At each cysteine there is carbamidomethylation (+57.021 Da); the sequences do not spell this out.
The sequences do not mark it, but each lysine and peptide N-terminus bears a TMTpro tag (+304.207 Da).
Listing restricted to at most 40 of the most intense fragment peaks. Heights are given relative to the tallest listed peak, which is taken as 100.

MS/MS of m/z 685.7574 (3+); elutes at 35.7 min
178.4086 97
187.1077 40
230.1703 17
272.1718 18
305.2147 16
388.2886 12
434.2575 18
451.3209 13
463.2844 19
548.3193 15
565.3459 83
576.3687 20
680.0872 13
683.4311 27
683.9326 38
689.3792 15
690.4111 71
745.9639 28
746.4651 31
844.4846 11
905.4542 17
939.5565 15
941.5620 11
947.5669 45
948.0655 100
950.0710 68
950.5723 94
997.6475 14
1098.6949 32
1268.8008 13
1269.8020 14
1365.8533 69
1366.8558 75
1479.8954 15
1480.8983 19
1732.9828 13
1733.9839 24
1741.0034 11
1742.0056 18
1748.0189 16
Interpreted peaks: y2 +PR = 272.1718, y5 +PPV = 565.3459, y6 +K = 997.6475, y7 +T = 1098.6949, y9 +GL = 1268.8008, y10 +P = 1365.8533, y10^2+ = 683.4311, y11 +N = 1479.8954, b2 +GT = 463.2844, b3 +L = 576.3687, b4 +N = 690.4111, b6 +PG = 844.4846, b9^2+ +LTK = 745.9639, y5-NH3 = 548.3193, b7-H2O = 939.5565, parent-NH3^3+ = 680.0872, whole tag = 305.2147, y10^2+ M+1 = 683.9326, b9^2+ M+1 = 746.4651, y9 M+1 = 1269.8020, y10 M+1 = 1366.8558, y11 M+1 = 1480.8983
Assignment: GTLNPGLTKPPVPR (99%)
Mods: only the fixed ones | Elemental formula: C81[13C]14H161N21[15N]4O24 | Bond coverage: 9 of 13 | Organism: Homo sapiens | Precursor neutral mass: 2054.250 Da | Residues the ladder does not order: G1-T2, P10-V12, P13-R14

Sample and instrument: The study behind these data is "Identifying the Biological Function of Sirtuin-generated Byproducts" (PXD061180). Source organism: Homo sapiens. Sample conditions: strain: HCT116; material: cell lysate; extract: soluble fraction after 48-58 °C heat gradient; multiplexed treatments: water control, O-acetyl-ADP-ribose, ADP-ribose, nicotinamide, NAD, AMP (1 mM each). Digestion enzyme: trypsin. Spectra from Orbitrap Fusion Lumos, fragmentation method HCD.